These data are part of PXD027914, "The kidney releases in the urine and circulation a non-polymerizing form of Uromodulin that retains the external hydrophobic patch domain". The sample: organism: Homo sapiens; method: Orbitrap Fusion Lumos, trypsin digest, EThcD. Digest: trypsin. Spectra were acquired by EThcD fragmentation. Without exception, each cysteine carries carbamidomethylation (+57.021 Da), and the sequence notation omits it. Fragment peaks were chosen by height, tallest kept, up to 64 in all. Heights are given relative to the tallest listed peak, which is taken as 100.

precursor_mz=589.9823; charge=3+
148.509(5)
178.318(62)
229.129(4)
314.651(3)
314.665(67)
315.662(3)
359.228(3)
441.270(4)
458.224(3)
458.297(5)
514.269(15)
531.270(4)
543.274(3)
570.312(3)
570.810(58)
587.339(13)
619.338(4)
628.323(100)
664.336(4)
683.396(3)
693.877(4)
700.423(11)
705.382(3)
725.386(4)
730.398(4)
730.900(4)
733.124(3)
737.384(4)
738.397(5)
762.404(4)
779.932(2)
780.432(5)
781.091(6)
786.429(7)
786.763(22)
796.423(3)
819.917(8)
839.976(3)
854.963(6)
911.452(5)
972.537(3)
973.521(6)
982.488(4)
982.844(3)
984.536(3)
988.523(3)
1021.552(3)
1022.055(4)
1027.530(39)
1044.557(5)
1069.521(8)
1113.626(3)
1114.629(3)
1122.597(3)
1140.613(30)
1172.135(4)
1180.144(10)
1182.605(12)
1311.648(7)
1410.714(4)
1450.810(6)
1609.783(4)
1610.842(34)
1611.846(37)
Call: LDLVEISADAIPPVCR
Confidence: 0.99
Modifications: only the fixed ones
Formula: C77H130N20O25S
Calculated mass: 1766.9237 Da
Error: +0.8 ppm
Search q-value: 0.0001
Stretches of unproven order: P13-V14
Peak identities: {"y5++": 314.67, "c3+": 359.23, "b4+": 441.27, "c4+": 458.30, "y4+": 531.27, "y10++": 543.27, "b5+": 570.31, "c5+": 587.34, "y5+": 628.32, "y12++": 664.34, "b6+": 683.40, "c6+": 700.42, "z6+": 725.39, "z14++": 762.40, "z7+": 796.42, "z15++": 819.92, "z8+": 911.45, "c9+": 973.52, "z9+": 982.49, "b10+": 1027.53, "c10+": 1044.56, "z10+": 1069.52, "b11-H2O+": 1122.60, "b11+": 1140.61, "z11+": 1182.61, "z12+": 1311.65, "z13+": 1410.71, "c14+": 1450.81, "c15+": 1610.84, "c15+ iso1": 1611.85}